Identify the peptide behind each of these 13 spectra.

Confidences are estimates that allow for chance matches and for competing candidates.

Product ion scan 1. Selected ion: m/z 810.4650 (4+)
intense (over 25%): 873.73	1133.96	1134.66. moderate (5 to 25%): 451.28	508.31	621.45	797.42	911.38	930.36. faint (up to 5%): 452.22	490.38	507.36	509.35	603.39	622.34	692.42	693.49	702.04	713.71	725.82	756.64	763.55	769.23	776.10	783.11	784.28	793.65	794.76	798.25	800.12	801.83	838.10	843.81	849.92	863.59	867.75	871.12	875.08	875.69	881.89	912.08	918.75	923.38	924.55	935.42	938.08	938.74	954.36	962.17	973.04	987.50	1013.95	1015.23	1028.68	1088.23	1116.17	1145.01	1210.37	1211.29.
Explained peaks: {"y1+": 451.28, "y2+": 508.31, "y3+": 621.45, "y4+": 692.42, "b9++": 797.42, "b12++": 938.08, "b13++": 987.50, "y1+ M+1": 452.22, "y2+ M+1": 509.35, "y3+ M+1": 622.34, "y4+ M+1": 693.49}
Sequence: [+304.2071]-VLSVC[+57.0215]PSNK[+304.2071]PAIVEAGGMQALGK[+304.2071]
P(correct): 90%
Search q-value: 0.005
Order not fixed by the main ion series: V1-K9, P10-I12, E14-Q19

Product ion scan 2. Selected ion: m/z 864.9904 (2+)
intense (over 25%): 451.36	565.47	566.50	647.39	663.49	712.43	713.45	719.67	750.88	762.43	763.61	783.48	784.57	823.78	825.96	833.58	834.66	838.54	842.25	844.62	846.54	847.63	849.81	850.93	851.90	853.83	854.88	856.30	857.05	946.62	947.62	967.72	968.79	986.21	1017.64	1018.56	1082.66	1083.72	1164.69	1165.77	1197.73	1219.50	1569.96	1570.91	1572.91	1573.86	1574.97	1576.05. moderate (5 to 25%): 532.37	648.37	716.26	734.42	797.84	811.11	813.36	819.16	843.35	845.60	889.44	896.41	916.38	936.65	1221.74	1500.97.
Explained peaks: {"y1+": 451.36, "y3+": 565.47, "y4+": 712.43, "y5+": 783.48, "y7+": 967.72, "y8+": 1082.66, "y9+": 1197.73, "b3+": 532.37, "b4+": 647.39, "b5+": 762.43, "b6+": 833.58, "b7+": 946.62, "b8+": 1017.64, "b9+": 1164.69, "b10+": 1221.74, "a5+": 734.42, "parent-H2O++": 856.30, "b4+ M+1": 648.37, "b5+ M+1": 763.61, "y5+ M+1": 784.57, "b7+ M+1": 947.62, "y7+ M+1": 968.79, "b9+ M+1": 1165.77}
Sequence: [+304.2071]-GAVDDAIAFGGK[+304.2071]
P(correct): 99%
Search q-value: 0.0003
Order not fixed by the main ion series: G1-V3

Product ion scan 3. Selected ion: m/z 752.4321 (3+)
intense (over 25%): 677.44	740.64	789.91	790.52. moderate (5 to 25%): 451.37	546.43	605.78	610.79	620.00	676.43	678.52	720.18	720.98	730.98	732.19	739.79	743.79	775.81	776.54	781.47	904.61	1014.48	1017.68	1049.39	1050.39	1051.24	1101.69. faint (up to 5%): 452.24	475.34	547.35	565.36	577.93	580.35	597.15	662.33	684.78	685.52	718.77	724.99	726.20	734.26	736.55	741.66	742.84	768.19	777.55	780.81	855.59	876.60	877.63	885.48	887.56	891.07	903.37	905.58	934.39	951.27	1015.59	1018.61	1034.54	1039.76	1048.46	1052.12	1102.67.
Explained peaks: {"y1+": 451.37, "y2+": 580.35, "y3+": 677.44, "y4+": 776.54, "y5+": 904.61, "y6+": 1017.68, "y7++": 577.93, "y12++": 855.59, "y13++": 891.07, "b2+": 475.34, "b3+": 546.43, "b6+": 885.48, "b8+": 1101.69, "b9++": 620.00, "b10++": 676.43, "b11++": 740.64, "b12++": 789.91, "y5-NH3+": 887.56, "b9-H2O++": 610.79, "y1+ M+1": 452.24, "b3+ M+1": 547.35, "y3+ M+1": 678.52, "y4+ M+1": 777.55, "y5+ M+1": 905.58, "y6+ M+1": 1018.61, "b8+ M+1": 1102.67}
Sequence: [+304.2071]-GLAPNQESHLQVPEK[+304.2071]
P(correct): 99%
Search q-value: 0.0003
Order not fixed by the main ion series: G1-L2, P4-Q6, E7-S8

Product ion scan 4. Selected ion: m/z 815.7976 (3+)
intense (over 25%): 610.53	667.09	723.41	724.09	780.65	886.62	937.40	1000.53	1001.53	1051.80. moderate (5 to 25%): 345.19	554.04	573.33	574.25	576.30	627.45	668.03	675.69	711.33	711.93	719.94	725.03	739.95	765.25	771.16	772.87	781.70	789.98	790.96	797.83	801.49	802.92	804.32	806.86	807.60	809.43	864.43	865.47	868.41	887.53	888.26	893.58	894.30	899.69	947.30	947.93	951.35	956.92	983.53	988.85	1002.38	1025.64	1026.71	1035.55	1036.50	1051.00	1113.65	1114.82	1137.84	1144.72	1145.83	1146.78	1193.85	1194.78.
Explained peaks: {"y3+": 345.19, "y5+": 573.33, "y8+": 886.62, "y9+": 1000.53, "y10+": 1113.65, "b7++": 554.04, "b8++": 610.53, "b9++": 667.09, "b10++": 723.41, "b11++": 780.65, "b16++": 1051.00, "y8-H2O+": 868.41, "y9-NH3+": 983.53, "y5+ M+1": 574.25, "y8+ M+1": 887.53, "y9+ M+1": 1001.53, "y10+ M+1": 1114.82}
Sequence: [+304.2071]-RETTVSQLLINPTDLDIGR
P(correct): 90%
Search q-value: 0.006
Order not fixed by the main ion series: R1-Q7, P12-D14, L15-D16, I17-R19

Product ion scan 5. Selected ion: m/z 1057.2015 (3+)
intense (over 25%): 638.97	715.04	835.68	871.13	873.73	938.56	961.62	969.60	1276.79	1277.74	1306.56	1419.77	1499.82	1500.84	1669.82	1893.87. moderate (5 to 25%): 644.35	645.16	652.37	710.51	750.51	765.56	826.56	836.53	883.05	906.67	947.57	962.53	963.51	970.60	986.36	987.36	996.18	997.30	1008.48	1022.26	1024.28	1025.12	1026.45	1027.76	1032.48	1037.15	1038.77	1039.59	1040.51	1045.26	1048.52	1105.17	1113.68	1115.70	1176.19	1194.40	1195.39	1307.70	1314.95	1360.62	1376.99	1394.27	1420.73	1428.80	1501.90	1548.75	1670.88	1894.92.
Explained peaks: {"y3+": 652.37, "y4+": 765.56, "y6+": 961.62, "y9+": 1276.79, "y9++": 638.97, "y22++": 1376.99, "b9+": 1306.56, "b10+": 1419.77, "b10++": 710.51, "b11+": 1548.75, "b13++": 883.05, "b14+": 1893.87, "b14++": 947.57, "b15++": 996.18, "b17++": 1105.17, "b22++": 1360.62, "b3-H2O+": 644.35, "b14-H2O++": 938.56, "y6+ M+1": 962.53, "y9+ M+1": 1277.74, "b9+ M+1": 1307.70, "b10+ M+1": 1420.73, "b14+ M+1": 1894.92}
Sequence: [+304.2071]-IDEDGENTQIEDTEPMSPVLNSK[+304.2071]
P(correct): 99%
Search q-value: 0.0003
Order not fixed by the main ion series: D2-Q9, D12-T13, M16-S17, P18-V19, N21-S22

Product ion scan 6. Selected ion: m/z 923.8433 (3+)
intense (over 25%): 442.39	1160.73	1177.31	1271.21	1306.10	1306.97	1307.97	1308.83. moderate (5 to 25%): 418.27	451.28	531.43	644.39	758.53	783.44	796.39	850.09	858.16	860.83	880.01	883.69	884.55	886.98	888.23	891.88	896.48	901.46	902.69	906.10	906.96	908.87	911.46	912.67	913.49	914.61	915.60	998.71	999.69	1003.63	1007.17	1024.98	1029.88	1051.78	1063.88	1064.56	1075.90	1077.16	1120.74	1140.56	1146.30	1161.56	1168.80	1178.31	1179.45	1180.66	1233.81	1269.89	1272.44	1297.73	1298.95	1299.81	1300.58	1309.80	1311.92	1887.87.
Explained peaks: {"y1+": 451.28, "y2+": 883.69, "y2++": 442.39, "y3+": 998.71, "y8++": 796.39, "y12++": 1063.88, "b1+": 418.27, "b2+": 531.43, "b3+": 644.39, "b4+": 758.53, "y4-H2O+": 1051.78, "b5-NH3+": 901.46, "y2+ M+1": 884.55, "y3+ M+1": 999.69}
Sequence: [+304.2071]-ILLNC[+57.0215]PYC[+57.0215]TFNADK[+304.2071]K[+304.2071]
P(correct): 99%
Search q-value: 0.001
Order not fixed by the main ion series: C5-Y7, C8-A12

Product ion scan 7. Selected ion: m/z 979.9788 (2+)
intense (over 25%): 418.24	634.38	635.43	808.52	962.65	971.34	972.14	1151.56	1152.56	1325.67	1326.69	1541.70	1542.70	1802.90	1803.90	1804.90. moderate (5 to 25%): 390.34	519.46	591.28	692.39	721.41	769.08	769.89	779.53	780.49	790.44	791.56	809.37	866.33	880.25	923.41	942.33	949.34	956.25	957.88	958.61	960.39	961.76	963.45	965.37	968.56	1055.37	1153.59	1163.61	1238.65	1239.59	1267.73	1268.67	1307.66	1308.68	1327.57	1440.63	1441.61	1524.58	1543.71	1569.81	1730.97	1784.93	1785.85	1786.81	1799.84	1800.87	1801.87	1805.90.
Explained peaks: {"y5+": 591.28, "y6+": 692.39, "y7+": 779.53, "y11+": 1151.56, "y12+": 1238.65, "y13+": 1325.67, "y14+": 1440.63, "y15+": 1541.70, "b1+": 418.24, "b2+": 519.46, "b3+": 634.38, "b4+": 721.41, "b5+": 808.52, "b10+": 1267.73, "b13+": 1569.81, "b15+": 1784.93, "y13-H2O+": 1307.66, "y13-NH3+": 1308.68, "y15-NH3+": 1524.58, "b5-H2O+": 790.44, "b9-NH3+": 1163.61, "a1+": 390.34, "a5+": 780.49, "parent-H2O++": 971.34, "b3+ M+1": 635.43, "b5-H2O+ M+1": 791.56, "b5+ M+1": 809.37, "y12+ M+1": 1239.59, "b10+ M+1": 1268.67, "y13+ M+1": 1326.69, "y14+ M+1": 1441.61, "y15+ M+1": 1542.70, "b15+ M+1": 1785.85}
Sequence: [+304.2071]-LTDSSPSSTSTSNSQR
P(correct): 99%
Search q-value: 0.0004
Order not fixed by the main ion series: P6-T9, S12-N13, S14-Q15

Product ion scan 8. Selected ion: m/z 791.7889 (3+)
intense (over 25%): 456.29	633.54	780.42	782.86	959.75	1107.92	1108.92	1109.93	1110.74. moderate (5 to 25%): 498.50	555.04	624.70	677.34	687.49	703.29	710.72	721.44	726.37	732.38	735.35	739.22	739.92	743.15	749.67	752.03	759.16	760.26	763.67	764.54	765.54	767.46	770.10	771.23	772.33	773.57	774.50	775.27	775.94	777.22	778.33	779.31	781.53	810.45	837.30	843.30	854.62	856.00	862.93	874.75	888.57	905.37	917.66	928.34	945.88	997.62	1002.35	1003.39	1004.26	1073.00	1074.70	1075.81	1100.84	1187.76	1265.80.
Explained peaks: {"y4+": 456.29, "y5+": 888.57, "y6+": 1074.70, "y7+": 1187.76, "y14++": 928.34, "b4+": 721.44, "b12++": 959.75, "y6+ M+1": 1075.81}
Sequence: [+304.2071]-TLTTGSSAYLWK[+304.2071]PPSR
P(correct): 90%
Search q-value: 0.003
Order not fixed by the main ion series: T1-L2, G5-Y9, P13-R16

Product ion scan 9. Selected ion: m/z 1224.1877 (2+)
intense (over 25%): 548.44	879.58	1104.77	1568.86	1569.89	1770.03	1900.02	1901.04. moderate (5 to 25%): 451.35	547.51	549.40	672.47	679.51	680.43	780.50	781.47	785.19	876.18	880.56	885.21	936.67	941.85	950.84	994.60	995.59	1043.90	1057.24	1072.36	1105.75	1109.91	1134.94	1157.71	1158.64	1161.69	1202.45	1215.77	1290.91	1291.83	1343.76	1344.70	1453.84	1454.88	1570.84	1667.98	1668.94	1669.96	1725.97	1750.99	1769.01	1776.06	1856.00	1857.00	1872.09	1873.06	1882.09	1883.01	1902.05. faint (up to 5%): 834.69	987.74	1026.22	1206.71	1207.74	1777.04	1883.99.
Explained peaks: {"y1+": 451.35, "y2+": 548.44, "y3+": 679.51, "y4+": 780.50, "y5+": 879.58, "y6+": 994.60, "y7+": 1157.71, "y9+": 1343.76, "y10+": 1776.06, "y13++": 1043.90, "b4+": 672.47, "b5+": 1104.77, "b6+": 1161.69, "b7+": 1290.91, "b8+": 1453.84, "b9+": 1568.86, "b9++": 785.19, "b10+": 1667.98, "b10++": 834.69, "b11+": 1769.01, "b11++": 885.21, "b12+": 1900.02, "b12++": 950.84, "b11-H2O+": 1750.99, "b12-H2O+": 1882.09, "b12-NH3+": 1883.01, "a12+": 1872.09, "y2+ M+1": 549.40, "y3+ M+1": 680.43, "y4+ M+1": 781.47, "y5+ M+1": 880.56, "y6+ M+1": 995.59, "b5+ M+1": 1105.75, "y7+ M+1": 1158.64, "b7+ M+1": 1291.83, "y9+ M+1": 1344.70, "b8+ M+1": 1454.88, "b9+ M+1": 1569.89, "b10+ M+1": 1668.94, "y10+ M+1": 1777.04, "b12-NH3+ M+1": 1883.99, "b12+ M+1": 1901.04}
Sequence: [+304.2071]-GPNVK[+304.2071]GEYDVTMPK[+304.2071]
P(correct): 99%
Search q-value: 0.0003
Order not fixed by the main ion series: P2-V4

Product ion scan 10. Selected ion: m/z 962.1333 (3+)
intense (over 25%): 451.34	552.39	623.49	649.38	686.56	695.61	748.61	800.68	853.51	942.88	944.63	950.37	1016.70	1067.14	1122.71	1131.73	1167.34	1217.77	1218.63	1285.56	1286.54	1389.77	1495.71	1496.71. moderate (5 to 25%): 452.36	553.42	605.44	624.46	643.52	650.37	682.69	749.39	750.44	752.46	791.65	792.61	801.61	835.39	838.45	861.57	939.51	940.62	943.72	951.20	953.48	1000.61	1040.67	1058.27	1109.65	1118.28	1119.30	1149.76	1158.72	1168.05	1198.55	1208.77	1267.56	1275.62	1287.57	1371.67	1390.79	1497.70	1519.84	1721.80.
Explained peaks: {"y1+": 451.34, "y2+": 552.39, "y3+": 623.49, "y4+": 752.46, "y5+": 853.51, "y6+": 1000.61, "y9+": 1389.77, "y9++": 695.61, "y11++": 800.68, "y17++": 1118.28, "b8+": 1198.55, "b9+": 1285.56, "b11+": 1495.71, "b11++": 748.61, "b13+": 1721.80, "b13++": 861.57, "b14++": 942.88, "b15++": 1016.70, "b16++": 1067.14, "b17++": 1131.73, "b18++": 1167.34, "b19++": 1217.77, "y3-H2O+": 605.44, "y8-NH3+": 1275.62, "y9-H2O+": 1371.67, "y11-H2O++": 791.65, "b9-H2O+": 1267.56, "b17-H2O++": 1122.71, "b19-H2O++": 1208.77, "a5+": 838.45, "y1+ M+1": 452.36, "y2+ M+1": 553.42, "y3+ M+1": 624.46, "b9+ M+1": 1286.54, "y9+ M+1": 1390.79, "b11+ M+1": 1496.71}
Sequence: [+304.2071]-TEDTDC[+57.0215]DGSPLPEYFTEATK[+304.2071]
P(correct): 99%
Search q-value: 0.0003
Order not fixed by the main ion series: T1-D3, T4-G8, P10-L11, P12-E13

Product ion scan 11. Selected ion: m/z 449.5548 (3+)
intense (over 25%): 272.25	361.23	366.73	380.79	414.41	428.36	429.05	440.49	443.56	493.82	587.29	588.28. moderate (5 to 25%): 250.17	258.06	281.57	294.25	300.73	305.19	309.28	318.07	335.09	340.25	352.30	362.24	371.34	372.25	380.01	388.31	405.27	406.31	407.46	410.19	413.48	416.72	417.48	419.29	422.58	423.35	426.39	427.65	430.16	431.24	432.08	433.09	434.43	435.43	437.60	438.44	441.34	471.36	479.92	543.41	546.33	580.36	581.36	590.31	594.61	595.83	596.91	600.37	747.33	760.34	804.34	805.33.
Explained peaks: {"y2+": 361.23, "y4+": 587.29, "y4++": 294.25, "y5+": 747.33, "y6+": 804.34, "y7++": 471.36, "b1+": 406.31, "b2+": 543.41, "b2++": 272.25, "b3+": 600.37, "b3++": 300.73, "b4+": 760.34, "b4++": 380.79, "b5++": 429.05, "b6++": 493.82, "parent-H2O+++": 443.56, "y2+ M+1": 362.24, "y4+ M+1": 588.28, "y6+ M+1": 805.33}
Sequence: [+304.2071]-THGC[+57.0215]PEWR
P(correct): 98%
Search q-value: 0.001
Order not fixed by the main ion series: W7-R8

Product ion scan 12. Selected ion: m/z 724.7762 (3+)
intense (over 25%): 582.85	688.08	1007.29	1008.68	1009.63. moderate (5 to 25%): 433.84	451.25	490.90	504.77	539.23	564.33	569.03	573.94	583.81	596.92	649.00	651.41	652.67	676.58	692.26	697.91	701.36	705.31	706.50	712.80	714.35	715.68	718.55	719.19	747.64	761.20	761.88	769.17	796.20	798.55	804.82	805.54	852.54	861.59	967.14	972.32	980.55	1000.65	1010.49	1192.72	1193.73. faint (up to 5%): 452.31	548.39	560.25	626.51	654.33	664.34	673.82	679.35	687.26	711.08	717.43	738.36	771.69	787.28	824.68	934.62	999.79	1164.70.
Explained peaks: {"y1+": 451.25, "y2+": 564.33, "y3+": 651.41, "y4+": 798.55, "y6+": 1008.68, "y6++": 504.77, "y7++": 548.39, "y8+": 1192.72, "y8++": 596.92, "y10++": 718.55, "b2++": 433.84, "b3+": 980.55, "b3++": 490.90, "b5+": 1164.70, "b5++": 582.85, "b7++": 688.08, "b8++": 761.88, "b10++": 861.59, "b9-H2O++": 796.20, "b10-H2O++": 852.54, "b4++ or y7-H2O++": 539.23, "y1+ M+1": 452.31, "y6+ M+1": 1009.63, "y8+ M+1": 1193.73}
Sequence: [+304.2071]-K[+304.2071]ENPSPLFSIK[+304.2071]
P(correct): 99%
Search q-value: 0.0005
Order not fixed by the main ion series: P6-L7

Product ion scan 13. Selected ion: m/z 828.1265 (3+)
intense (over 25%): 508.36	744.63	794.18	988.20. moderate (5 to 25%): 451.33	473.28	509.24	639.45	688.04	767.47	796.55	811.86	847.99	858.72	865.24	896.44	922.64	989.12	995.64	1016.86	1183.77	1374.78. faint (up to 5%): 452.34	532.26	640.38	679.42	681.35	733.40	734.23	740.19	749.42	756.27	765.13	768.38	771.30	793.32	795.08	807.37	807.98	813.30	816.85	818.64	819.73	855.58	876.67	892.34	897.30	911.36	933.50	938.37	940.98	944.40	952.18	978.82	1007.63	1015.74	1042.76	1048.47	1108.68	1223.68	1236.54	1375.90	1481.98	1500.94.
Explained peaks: {"y1+": 451.33, "y2+": 508.36, "y3+": 639.45, "y4+": 767.47, "y5+": 896.44, "y6+": 995.64, "y7+": 1108.68, "y12++": 818.64, "b4+": 733.40, "b10+": 1374.78, "b10++": 688.04, "b11++": 744.63, "b12++": 794.18, "b13++": 858.72, "b14++": 922.64, "b15++": 988.20, "b16++": 1016.86, "y4-H2O+": 749.42, "b2-H2O+": 473.28, "y1+ M+1": 452.34, "y2+ M+1": 509.24, "y3+ M+1": 640.38, "y4+ M+1": 768.38, "y5+ M+1": 897.30, "b10+ M+1": 1375.90}
Sequence: [+304.2071]-ADELNQTGQILVEQMGK[+304.2071]
P(correct): 99%
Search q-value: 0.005
Order not fixed by the main ion series: A1-L4, Q6-I10

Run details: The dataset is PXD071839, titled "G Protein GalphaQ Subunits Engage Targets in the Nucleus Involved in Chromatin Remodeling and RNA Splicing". Origin (species): Homo sapiens. Conditions of this sample: strain: HEK293A; material: cells; extract: streptavidin pulldown of biotinylated proteins; multiplexed conditions: Galphaq(Q209L)-TurboID, Galphaq(wild type)-TurboID, TurboID-CaaX control. For digestion, trypsin was used. Peptides were fragmented with CID and the spectra were recorded on Orbitrap Fusion. MS2 resolution: low (0.5 m/z tolerance).